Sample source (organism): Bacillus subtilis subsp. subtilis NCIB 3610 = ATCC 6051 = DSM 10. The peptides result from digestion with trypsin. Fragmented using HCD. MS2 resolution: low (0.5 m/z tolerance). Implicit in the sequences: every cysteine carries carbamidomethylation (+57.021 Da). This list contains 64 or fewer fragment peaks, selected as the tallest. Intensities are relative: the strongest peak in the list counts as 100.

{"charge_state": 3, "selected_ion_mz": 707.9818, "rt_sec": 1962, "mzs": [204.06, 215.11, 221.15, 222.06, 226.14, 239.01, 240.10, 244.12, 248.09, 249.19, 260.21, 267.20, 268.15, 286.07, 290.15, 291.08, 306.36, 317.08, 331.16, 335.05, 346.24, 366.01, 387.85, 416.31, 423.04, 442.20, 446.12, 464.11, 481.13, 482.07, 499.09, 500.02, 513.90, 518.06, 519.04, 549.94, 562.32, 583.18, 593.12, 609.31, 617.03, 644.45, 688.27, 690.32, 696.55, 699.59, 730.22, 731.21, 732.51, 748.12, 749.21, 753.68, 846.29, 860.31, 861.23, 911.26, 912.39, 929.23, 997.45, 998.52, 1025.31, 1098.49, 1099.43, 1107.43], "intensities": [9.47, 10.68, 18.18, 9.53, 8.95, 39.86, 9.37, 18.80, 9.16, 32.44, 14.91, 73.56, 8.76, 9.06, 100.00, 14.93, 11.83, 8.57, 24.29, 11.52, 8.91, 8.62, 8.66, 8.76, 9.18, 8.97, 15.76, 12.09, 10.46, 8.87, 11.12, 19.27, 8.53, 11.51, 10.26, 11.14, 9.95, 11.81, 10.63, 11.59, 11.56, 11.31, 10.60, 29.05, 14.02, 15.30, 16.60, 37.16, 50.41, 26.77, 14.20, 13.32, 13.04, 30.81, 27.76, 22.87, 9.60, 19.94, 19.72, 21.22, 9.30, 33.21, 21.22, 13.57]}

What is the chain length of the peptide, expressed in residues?
It has 17 residues.

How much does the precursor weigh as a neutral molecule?
2120.924 Da, calculated as (m/z − 1.00728) × 3.

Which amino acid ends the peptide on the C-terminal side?
R, that is, arginine.

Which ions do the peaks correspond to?
290.15: y2 | 518.06: y4 | 731.21: y6 | 860.31: y7 | 997.45: y8 | 1098.49: y9 | 549.94: y9++ | 267.20: b2 | 911.26: b7 | 696.55: b11++ | 583.18: b5-H2O | 730.22: b6-H2O | 1107.43: b9-H2O | 239.01: a2 | 912.39: b7 13C | 1099.43: y9 13C

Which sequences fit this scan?
HESCSFYITHENVIDDR
Certainty: very high
Alternatives: none in contention